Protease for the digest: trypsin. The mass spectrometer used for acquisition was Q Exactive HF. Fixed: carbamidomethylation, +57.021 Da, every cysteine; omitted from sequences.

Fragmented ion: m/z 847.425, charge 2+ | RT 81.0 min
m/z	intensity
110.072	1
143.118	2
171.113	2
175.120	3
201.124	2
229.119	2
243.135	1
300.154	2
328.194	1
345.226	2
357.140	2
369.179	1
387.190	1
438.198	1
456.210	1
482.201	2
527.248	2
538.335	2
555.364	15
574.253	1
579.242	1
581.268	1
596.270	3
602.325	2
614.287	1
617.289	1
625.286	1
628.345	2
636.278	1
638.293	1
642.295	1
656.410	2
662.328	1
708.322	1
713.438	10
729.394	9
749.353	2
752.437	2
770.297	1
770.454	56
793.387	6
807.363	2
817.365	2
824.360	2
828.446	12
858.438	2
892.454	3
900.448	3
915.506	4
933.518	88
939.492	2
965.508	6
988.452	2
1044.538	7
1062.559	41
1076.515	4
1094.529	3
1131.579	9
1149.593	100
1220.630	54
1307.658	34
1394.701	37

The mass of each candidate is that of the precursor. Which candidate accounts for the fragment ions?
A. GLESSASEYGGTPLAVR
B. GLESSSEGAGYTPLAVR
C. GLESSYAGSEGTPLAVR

A, sequence GLESSASEYGGTPLAVR. How many b and y ions match? 15 for A, 10 for B and 12 for C.

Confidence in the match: 0.99
Peak annotations:
a2	143.118
b2	171.113
y1	175.120
int. LE	243.135
b3	300.154
y3	345.226
b4-H2O	369.179
b4	387.190
b5-H2O	456.210
b6-H2O	527.248
y5-NH3	538.335
y5	555.364
y6	656.410
y7	713.438
y8-H2O	752.437
y8	770.454
y9-H2O	915.506
y9	933.518
y10	1062.559
y11-H2O	1131.579
y11	1149.593
y12	1220.630
y13	1307.658
y14	1394.701